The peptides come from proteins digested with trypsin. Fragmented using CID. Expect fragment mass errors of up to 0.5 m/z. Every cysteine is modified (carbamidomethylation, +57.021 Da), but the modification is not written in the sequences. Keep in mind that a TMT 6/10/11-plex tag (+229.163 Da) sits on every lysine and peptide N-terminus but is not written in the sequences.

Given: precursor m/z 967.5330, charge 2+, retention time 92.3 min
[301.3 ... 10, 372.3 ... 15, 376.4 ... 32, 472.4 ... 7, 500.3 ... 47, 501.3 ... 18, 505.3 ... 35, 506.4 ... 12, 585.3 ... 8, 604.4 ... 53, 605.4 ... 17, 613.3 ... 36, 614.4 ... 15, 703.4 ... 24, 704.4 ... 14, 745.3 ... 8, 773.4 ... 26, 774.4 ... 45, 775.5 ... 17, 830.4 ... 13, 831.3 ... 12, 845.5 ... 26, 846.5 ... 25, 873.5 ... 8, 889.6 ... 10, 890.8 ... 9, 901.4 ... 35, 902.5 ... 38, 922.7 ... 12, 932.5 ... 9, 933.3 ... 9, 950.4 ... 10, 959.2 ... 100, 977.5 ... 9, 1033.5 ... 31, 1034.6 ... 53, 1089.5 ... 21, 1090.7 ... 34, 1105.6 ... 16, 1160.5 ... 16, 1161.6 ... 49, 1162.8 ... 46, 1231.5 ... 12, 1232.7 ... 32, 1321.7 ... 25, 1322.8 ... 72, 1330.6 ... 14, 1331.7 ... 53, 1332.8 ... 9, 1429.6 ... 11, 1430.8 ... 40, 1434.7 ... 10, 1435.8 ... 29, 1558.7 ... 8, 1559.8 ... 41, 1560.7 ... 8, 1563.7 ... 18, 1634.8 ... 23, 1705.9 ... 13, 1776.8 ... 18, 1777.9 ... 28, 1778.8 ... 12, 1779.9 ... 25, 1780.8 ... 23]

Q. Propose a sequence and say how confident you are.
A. AAQLCGAGMAAVVEK (high, 99%)

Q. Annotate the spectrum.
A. 376.4 -> y1, 505.3 -> y2, 604.4 -> y3, 703.4 -> y4, 774.4 -> y5, 845.5 -> y6, 1033.5 -> y8, 1161.6 -> y10, 1321.7 -> y11, 1434.7 -> y12, 301.3 -> b1, 372.3 -> b2, 500.3 -> b3, 613.3 -> b4, 773.4 -> b5, 830.4 -> b6, 901.4 -> b7, 1089.5 -> b9, 1160.5 -> b10, 1231.5 -> b11, 1330.6 -> b12, 1429.6 -> b13, 1558.7 -> b14, 472.4 -> a3, 585.3 -> a4, 745.3 -> a5, 501.3 -> b3 isotope, 506.4 -> y2 isotope, 605.4 -> y3 isotope, 614.4 -> b4 isotope, 704.4 -> y4 isotope, 775.5 -> y5 isotope

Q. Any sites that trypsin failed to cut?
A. Count: 0.